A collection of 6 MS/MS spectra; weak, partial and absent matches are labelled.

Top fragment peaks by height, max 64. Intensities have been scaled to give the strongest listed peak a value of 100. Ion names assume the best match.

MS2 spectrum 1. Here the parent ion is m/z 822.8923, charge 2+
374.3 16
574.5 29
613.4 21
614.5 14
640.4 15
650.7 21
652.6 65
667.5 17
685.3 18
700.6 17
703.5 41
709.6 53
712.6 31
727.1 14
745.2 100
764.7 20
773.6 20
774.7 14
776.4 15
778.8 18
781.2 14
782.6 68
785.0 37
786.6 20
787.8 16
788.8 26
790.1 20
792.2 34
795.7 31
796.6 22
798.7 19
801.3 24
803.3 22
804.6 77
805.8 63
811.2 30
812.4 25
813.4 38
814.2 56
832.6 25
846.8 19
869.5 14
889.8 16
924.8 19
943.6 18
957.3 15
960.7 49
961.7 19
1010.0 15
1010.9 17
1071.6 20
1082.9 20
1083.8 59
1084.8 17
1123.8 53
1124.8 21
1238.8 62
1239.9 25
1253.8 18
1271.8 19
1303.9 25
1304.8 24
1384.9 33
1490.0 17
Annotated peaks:
745.2  y12^2
1238.8  y10
814.2  precursor-H2O^2
1123.8  y9
960.7  y8
703.5  y6
813.4  b7
1384.9  b12
574.5  y5
1239.9  y10 iso1
832.6  y7
1124.8  y9 iso1
1071.6  b9
961.7  y8 iso1
1271.8  b11
943.6  y8-NH3
685.3  b6
1253.8  b11-H2O
667.5  b6-H2O
374.3  y3
Top hit: GVSYDYQEESLLNK (confidence 0.99)

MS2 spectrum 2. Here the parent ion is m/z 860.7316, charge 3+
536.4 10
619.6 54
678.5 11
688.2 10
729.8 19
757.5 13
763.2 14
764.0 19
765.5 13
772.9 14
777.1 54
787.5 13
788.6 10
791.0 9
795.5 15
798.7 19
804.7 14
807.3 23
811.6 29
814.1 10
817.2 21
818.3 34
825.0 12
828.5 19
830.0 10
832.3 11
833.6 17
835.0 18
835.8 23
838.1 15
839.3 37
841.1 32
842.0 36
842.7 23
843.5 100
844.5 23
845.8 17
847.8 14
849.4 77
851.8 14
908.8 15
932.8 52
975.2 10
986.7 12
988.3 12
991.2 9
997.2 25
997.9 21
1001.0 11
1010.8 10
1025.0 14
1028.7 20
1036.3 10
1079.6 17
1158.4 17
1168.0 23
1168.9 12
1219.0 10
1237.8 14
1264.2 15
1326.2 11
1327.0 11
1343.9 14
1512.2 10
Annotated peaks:
619.6  y11^2
777.1  y14^2
932.8  y17^2
795.5  y7
825.0  b15^2
Top hit: ESQEDKPVDSVEPAHHETTSETK (confidence 0.60)

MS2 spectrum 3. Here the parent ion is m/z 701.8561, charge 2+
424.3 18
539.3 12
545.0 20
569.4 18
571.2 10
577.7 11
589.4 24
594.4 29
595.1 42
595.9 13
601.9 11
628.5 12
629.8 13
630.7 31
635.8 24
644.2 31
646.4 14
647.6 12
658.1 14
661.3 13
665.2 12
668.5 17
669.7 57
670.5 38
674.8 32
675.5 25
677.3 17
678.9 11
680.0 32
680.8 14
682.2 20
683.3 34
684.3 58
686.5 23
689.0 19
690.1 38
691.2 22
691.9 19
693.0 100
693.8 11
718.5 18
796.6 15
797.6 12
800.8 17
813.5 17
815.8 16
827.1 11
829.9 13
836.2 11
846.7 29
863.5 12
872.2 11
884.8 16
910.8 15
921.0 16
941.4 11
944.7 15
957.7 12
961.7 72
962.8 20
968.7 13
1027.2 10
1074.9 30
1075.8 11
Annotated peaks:
693.0  precursor-H2O^2
961.7  y8
1074.9  y9
846.7  y7
589.4  y5
962.8  y8 iso1
718.5  y6
668.5  b7-NH3
796.6  b8-H2O
539.3  b6-H2O
1075.8  y9 iso1
Top hit: EAGALDQESLELK (confidence 0.99)

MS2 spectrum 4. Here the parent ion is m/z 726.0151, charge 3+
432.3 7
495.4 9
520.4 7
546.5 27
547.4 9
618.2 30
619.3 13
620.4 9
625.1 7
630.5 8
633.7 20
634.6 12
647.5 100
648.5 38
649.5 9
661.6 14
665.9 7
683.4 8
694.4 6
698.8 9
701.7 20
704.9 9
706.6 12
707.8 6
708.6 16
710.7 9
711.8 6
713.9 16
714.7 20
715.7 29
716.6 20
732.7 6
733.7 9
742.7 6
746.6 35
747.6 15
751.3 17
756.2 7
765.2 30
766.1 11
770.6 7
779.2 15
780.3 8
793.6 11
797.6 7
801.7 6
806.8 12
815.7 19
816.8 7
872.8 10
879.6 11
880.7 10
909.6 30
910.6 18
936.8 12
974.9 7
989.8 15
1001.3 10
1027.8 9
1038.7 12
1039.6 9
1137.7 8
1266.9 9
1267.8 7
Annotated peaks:
647.5  y5
648.5  y5 iso1
746.6  y6
909.6  y7
765.2  b12^2
715.7  b11^2
546.5  y4
815.7  b13^2
910.6  y7 iso1
779.2  y12^2
747.6  y6 iso1
706.6  b11-H2O^2
1038.7  y8 or y16^2
806.8  b13-H2O^2
936.8  b15^2
879.6  b7
1001.3  b16^2
872.8  b14^2
547.4  y4 iso1
630.5  y5-NH3
1137.7  b9
432.3  y3
756.2  b12-H2O^2
625.1  b10-H2O^2
732.7  b6
Top hit: VKDYLLM[Oxidation]EEEYVTNQER via the M+1 peak (confidence 0.90)

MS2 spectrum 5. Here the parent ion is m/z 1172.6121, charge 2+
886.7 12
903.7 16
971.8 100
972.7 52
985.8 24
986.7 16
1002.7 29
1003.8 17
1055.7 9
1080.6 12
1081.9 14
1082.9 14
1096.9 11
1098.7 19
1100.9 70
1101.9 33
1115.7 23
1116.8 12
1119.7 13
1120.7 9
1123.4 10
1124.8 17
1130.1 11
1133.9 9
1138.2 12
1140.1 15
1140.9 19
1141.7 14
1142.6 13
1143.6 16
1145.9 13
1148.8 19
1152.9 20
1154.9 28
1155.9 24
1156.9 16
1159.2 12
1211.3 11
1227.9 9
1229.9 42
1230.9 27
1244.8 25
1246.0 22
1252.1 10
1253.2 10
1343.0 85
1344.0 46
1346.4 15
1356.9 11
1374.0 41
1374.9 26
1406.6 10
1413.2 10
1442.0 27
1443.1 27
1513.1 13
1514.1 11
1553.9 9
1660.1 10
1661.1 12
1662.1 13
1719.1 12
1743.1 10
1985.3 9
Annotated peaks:
971.8  y10
1343.0  y13
1100.9  y11
972.7  y10 iso1
1344.0  y13 iso1
1229.9  y12
1374.0  b12
1101.9  y11 iso1
1002.7  b9
1442.0  y14
1230.9  y12 iso1
1374.9  b12 iso1
1244.8  b11
985.8  b9-NH3
1115.7  b10
1246.0  b11 iso1
1098.7  b10-NH3
1003.8  b9 iso1
903.7  b8
986.7  b9-NH3 iso1
1513.1  y15
1116.8  b10 iso1
886.7  b8-NH3
1514.1  y15 iso1
1356.9  b12-NH3
1743.1  b16
1227.9  b11-NH3
Top hit: ALELYNQAVLEEPSNAGALVSR (confidence 0.90)

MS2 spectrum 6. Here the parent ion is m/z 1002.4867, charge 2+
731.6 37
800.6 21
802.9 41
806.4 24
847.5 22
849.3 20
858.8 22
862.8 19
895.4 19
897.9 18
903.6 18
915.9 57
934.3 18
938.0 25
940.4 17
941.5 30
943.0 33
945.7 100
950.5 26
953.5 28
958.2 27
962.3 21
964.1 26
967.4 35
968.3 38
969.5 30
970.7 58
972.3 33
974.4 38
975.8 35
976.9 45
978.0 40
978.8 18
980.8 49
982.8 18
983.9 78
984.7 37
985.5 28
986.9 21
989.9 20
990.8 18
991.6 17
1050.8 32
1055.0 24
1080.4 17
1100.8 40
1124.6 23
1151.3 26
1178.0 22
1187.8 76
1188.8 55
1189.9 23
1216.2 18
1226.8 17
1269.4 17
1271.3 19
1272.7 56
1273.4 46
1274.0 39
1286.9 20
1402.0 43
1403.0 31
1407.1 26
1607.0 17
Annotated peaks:
1187.8  y12
915.9  y19^2 or y9
1188.8  y12 iso1
1402.0  y14
802.9  y8
1100.8  y11
1274.0  b14
731.6  y7
1403.0  y14 iso1
800.6  b9-NH3
1286.9  y13
Top hit: SSSANGVDVSGQLAGGDEVVR (confidence 0.90)

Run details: In terms of species, the sample is from Selaginella moellendorffii. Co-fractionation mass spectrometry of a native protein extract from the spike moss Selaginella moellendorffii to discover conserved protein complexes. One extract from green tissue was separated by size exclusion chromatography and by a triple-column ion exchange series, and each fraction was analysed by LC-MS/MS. Proteolytic enzyme: trypsin. Instrument | Orbitrap Fusion Lumos. Fragments were measured at unit resolution, so match them within 0.5 m/z.